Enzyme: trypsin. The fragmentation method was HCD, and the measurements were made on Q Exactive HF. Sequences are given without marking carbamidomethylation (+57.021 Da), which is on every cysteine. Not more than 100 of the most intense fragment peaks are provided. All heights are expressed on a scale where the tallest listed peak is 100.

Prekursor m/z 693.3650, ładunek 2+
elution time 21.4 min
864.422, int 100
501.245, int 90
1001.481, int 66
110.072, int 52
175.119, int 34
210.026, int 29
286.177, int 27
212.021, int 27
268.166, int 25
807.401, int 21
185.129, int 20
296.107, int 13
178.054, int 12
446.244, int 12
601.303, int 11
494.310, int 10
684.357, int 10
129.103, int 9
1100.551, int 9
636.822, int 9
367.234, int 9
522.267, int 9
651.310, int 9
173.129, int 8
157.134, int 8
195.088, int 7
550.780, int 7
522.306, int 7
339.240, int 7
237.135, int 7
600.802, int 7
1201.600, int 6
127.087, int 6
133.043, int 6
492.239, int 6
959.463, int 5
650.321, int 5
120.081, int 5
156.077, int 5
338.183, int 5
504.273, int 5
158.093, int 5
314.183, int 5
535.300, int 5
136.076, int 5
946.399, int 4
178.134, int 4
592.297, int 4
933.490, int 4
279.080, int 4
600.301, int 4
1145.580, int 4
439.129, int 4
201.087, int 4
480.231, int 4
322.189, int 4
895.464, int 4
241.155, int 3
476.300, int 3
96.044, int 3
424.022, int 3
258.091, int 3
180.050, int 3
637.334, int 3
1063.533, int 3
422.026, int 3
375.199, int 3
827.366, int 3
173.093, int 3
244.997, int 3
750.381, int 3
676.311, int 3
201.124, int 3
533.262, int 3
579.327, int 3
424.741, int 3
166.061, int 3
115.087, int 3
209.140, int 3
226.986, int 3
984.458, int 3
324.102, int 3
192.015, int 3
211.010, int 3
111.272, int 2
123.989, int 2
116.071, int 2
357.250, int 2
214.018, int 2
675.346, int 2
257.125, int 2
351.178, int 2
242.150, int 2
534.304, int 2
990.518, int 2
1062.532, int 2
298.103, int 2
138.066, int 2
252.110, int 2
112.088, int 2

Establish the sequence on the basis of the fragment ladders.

Precursor m/z = 693.3650, charge = 2+, neutral mass = 1384.715 Da.

y ladder (C-terminus first), start = water + proton (19.018):
y1 175.119: +156.101 = R
y3 375.199: +200.080 = a gap that may be A + E (this step gives no order)
y4 522.267: +147.068 = F
y5 651.310: +129.043 = E
y6 750.381: +99.071 = V
y7 807.401: +57.020 = G
y8 864.422: +57.021 = G
y9 1001.481: +137.059 = H
y10 1100.551: +99.070 = V
y11 1201.600: +101.049 = T
Beyond the last y ion, up to the whole peptide (MH+): 184.12 = a gap that may be A + L/I (this step gives no order)

Beginning at a proton (1.007), read the b ions from the N-terminus:
b2 185.129: +184.122 = a gap that may be A + L/I (this step gives no order)
b3 286.177: +101.048 = T
b5 522.306: +236.129 = a gap that may be H + V (this step gives no order)
b6 579.327: +57.021 = G

So far the sequence reads <gap 184.122>TVHGGVEF<gap 200.080>R, with masses in place of the unread parts.

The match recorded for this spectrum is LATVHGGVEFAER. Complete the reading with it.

Gap 184.122 -> LA (184.121)
Gap 200.080 -> AE (200.080)
Peptide mass: 1384.710 Da (calculated).

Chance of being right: 99%
Ions assigned: 175.119 [y1+], 375.199 [y3+], 522.267 [y4+], 651.310 [y5+], 750.381 [y6+], 807.401 [y7+], 864.422 [y8+], 1001.481 [y9+], 501.245 [y9++], 1100.551 [y10+], 550.780 [y10++], 1201.600 [y11+], 601.303 [y11++], 636.822 [y12++], 185.129 [b2+], 286.177 [b3+], 522.306 [b5+], 579.327 [b6+], 158.093 [y1-NH3+], 984.458 [y9-NH3+], 492.239 [y9-H2O++], 592.297 [y11-H2O++], 268.166 [b3-H2O+], 367.234 [b4-H2O+], 157.134 [a2+], 494.310 [a5+], 684.357 [prec-H2O++], 173.093 [int(AT)], 173.129 [int(TV-CO)], 195.088 [int(HG)], 201.087 [int(AE)], 201.124 [int(TV)], 209.140 [int(VH-CO)], 237.135 [int(VH)], 252.110 [int(HGG)], 338.183 [int(TVH)], 351.178 [int(VHGG)], 110.072 [immonium H], 112.088 [immonium R-NH3], 120.081 [immonium F]